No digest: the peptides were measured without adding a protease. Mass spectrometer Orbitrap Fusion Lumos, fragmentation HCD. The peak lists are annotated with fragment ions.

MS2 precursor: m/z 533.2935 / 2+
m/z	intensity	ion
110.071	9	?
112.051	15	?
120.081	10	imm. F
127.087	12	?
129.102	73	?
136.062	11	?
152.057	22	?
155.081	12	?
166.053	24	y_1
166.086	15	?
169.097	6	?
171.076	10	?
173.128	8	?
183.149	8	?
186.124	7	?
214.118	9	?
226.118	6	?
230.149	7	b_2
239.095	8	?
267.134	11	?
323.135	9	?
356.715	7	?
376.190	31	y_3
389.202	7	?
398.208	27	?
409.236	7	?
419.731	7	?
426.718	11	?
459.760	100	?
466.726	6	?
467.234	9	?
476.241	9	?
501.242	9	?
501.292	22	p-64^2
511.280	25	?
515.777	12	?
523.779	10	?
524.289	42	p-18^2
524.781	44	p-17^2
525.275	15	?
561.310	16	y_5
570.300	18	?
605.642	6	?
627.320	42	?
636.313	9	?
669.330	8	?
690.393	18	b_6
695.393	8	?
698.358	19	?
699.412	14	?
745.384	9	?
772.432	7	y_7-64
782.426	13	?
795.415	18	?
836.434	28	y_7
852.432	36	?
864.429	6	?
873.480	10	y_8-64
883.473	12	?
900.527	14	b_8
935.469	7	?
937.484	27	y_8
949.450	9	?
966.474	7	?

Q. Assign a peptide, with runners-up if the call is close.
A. KTFQGKPIM[Oxidation]
Conf.: confident
Other contenders: none found